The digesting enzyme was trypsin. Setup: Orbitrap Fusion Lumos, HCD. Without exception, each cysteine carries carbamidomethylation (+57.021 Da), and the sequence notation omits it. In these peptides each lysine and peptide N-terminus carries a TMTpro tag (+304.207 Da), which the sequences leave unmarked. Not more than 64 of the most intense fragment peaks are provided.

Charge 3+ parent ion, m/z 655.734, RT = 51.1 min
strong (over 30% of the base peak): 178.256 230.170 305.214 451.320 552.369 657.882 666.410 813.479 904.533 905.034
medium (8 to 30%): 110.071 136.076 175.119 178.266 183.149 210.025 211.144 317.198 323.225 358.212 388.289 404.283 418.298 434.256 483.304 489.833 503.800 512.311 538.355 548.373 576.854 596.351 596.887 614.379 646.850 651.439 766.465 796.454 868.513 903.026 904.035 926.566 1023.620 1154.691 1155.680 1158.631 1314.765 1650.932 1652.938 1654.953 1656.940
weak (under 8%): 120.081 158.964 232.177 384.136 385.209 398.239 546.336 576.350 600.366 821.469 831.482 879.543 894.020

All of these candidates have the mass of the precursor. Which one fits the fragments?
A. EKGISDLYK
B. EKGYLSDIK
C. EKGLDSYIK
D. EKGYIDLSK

Choose D, EKGYIDLSK.

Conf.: 99%
Fragment assignments: 451.32 -> y1, 538.36 -> y2, 651.44 -> y3, 766.47 -> y4, 879.54 -> y5, 434.26 -> b1, 600.37 -> b5 2+, 1314.77 -> b6, 657.88 -> b6 2+, 136.08 -> Y immonium, 305.21 -> whole tag